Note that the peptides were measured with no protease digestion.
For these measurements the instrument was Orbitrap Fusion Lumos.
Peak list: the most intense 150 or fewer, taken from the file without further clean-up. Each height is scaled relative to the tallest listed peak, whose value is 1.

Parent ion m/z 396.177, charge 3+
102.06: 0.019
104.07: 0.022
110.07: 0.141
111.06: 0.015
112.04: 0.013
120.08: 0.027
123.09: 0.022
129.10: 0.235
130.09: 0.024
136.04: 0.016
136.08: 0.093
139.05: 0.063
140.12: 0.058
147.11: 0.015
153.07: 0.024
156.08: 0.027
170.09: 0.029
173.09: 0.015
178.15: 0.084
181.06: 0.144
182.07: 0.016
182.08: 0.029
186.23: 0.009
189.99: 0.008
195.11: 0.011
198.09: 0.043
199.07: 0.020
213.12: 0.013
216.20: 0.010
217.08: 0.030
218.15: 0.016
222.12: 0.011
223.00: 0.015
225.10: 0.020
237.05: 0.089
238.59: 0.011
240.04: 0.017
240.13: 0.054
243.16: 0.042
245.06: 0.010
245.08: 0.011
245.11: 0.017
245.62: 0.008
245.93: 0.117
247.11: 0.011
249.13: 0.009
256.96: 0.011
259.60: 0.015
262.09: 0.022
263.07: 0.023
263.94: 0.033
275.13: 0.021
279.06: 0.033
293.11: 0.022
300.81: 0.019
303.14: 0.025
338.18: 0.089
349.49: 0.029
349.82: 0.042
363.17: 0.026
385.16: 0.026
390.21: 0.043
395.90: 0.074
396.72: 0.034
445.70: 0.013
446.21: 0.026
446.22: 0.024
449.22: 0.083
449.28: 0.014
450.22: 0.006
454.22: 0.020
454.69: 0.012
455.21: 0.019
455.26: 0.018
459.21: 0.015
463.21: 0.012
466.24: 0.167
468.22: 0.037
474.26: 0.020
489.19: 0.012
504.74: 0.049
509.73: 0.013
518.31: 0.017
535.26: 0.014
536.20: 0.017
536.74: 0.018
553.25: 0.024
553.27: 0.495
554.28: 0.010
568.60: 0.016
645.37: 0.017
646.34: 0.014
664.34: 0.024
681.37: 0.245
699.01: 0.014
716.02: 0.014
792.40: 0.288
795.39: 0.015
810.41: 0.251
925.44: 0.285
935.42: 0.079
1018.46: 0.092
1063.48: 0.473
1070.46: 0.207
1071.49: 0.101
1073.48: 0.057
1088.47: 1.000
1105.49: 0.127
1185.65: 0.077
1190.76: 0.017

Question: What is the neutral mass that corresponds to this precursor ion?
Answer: 1185.509 Da, found by subtracting 1.00728 from the m/z and multiplying the difference by 3.

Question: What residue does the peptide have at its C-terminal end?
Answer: Y (tyrosine).

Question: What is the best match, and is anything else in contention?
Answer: NM[Oxidation]DEKSQRY
Confidence: near certain
Lower-ranked matches: none close

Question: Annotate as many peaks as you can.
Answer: 553.27 (y4); 792.40 (y6-H2O); 925.44 (y7); 810.41 (y6); 681.37 (y5); 466.24 (y3); 136.08 (immonium Y); 338.18 (y2); 449.22 (y3-NH3); 504.74 (y8-CH4SO++); 198.09 (b2-CH4SO); 182.08 (y1); 664.34 (y5-NH3); 262.09 (b2); 454.22 (y7-H2O++); 102.06 (immonium E); 536.74 (y8++); 535.26 (y4-H2O); 245.06 (b2-NH3); 554.28 (y4 13C); 450.22 (y3-NH3 13C)